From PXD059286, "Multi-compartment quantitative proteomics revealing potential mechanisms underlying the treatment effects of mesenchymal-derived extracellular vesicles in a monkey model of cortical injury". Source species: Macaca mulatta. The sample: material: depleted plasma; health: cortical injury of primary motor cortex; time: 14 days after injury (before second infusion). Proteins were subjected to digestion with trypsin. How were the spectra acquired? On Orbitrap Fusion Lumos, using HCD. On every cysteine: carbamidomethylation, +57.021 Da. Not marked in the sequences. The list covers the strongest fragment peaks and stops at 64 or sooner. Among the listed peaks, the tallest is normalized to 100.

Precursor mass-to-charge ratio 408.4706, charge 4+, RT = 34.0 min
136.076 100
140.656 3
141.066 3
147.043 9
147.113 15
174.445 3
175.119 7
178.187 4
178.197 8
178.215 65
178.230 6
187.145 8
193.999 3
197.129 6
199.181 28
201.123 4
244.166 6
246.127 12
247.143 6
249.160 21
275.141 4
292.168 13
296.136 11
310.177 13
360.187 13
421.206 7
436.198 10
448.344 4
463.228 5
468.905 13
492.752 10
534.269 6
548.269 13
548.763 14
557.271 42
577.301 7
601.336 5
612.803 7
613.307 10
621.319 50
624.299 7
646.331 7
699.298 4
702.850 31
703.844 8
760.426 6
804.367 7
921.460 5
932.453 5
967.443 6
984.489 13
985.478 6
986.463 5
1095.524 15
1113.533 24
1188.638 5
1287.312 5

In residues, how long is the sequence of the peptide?
12 residues in total.

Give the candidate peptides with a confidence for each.
IIYKENERFQYK
Est. probability: 99%
Other contenders: -

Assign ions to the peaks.
136.076 = Imm-Y, 147.113 = y1+, 199.181 = a2+, 292.168 = y2-H2O+, 310.177 = y2+, 421.206 = y3-NH3+, 468.905 = y10+++, 492.752 = y7++, 548.269 = y8-H2O++, 548.763 = y8-NH3++, 557.271 = y8++, 612.803 = y9-NH3++, 613.307 = y9-NH3++ iso1, 621.319 = y9++, 702.850 = y10++, 984.489 = y7+, 1095.524 = y8-H2O+, 1113.533 = y8+